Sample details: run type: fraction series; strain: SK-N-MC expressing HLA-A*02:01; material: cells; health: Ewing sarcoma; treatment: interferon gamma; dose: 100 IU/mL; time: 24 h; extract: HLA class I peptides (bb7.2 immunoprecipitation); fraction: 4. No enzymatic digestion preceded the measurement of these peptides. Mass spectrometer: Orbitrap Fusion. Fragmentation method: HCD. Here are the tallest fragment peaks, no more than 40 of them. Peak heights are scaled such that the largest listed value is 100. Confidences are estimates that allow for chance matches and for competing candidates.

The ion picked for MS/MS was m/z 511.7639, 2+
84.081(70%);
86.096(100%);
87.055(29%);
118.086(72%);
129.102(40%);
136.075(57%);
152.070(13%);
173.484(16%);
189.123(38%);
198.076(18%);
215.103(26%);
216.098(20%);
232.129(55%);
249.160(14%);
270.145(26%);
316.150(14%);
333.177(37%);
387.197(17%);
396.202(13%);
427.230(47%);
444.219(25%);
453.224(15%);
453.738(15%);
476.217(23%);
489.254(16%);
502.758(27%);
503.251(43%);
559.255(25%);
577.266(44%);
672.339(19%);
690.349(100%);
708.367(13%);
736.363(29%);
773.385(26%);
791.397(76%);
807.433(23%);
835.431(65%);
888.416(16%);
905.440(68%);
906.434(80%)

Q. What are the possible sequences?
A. KSMETITNV (0.99)

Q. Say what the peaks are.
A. {"118.086": "y1", "232.129": "y2", "333.177": "y3", "476.217": "b4", "577.266": "b5", "690.349": "b6", "791.397": "b7", "396.202": "b7(2+)", "905.440": "b8", "453.224": "b8(2+)", "215.103": "y2-17", "316.150": "y3-17", "559.255": "b5-18", "672.339": "b6-18", "773.385": "b7-18", "387.197": "b7-18(2+)", "888.416": "b8-17", "444.219": "b8-18(2+)", "502.758": "p-18(2+)", "503.251": "p-17(2+)", "216.098": "internal-TN", "84.081": "Imm-K-17", "86.096": "Imm-L/I", "87.055": "Imm-N"}

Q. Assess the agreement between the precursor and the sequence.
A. The expected m/z is 511.7630, making the error +1.8 ppm.

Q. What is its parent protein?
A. Zinc finger FYVE domain-containing protein 9 (ZFYVE9, O95405), residues 1286 to 1294.

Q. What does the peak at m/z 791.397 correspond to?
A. The peak at m/z 791.397 belongs to b7, i.e. the first 7 residues (KSMETIT), charge 1+.